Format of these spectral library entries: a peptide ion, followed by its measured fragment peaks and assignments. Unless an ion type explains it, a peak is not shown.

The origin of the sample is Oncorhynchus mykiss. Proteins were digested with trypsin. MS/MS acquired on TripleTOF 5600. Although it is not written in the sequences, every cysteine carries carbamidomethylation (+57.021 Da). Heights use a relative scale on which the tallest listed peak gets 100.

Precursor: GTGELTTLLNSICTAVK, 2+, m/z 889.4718
288.120   17 (TGE internal)
333.125   27 (CTA internal)
345.144   27 (b4)
418.258   14 (y4)
440.218   21 (b5-H2O)
578.295   59 (y5)
755.380   24 (b8-H2O)
773.399   17 (b8)
892.452   76 (y8)
1005.537   100 (y9)
1118.629   41 (y10)
1219.676   65 (y11)
1320.730   74 (y12)
1433.792   17 (y13)
How sure: secure, 99%